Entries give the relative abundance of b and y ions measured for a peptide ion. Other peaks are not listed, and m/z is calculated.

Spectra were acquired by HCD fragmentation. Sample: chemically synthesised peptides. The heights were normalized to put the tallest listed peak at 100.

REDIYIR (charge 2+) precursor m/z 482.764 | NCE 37
175.119 100 (y1)
286.151 9 (b2)
288.203 7 (y2)
339.166 1 (b5++)
401.178 81 (b3)
451.266 13 (y3)
514.262 66 (b4)
564.350 68 (y4)
677.325 81 (b5)
679.377 30 (y5)
790.409 19 (b6)
808.420 34 (y6)

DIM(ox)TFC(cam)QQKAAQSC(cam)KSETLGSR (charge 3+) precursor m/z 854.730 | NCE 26
175.119 15 (y1)
229.118 15 (b2)
376.154 38 (b3)
477.201 16 (b4)
533.304 12 (y5)
562.772 23 (y10++)
662.320 23 (y12++)
697.838 28 (y13++)
749.379 30 (y7)
761.886 27 (y14++)
889.944 26 (y16++)
969.960 100 (y17++)
1043.494 51 (y18++)
1094.018 71 (y19++)
1124.536 15 (y10)
1167.535 40 (y20++)
1252.595 12 (y11)

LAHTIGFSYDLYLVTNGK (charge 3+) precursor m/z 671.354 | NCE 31
147.113 34 (y1)
185.128 5 (b2)
204.134 16 (y2)
318.177 25 (y3)
322.187 14 (b3)
419.225 59 (y4)
423.235 7 (b4)
518.293 93 (y5)
536.319 15 (b5)
553.269 24 (b10++)
593.341 8 (b6)
631.377 100 (y6)
740.409 21 (b7)
794.441 81 (y7)
827.441 25 (b8)
907.525 17 (y8)
1022.552 16 (y9)
1105.531 66 (b10)
1218.615 22 (b11)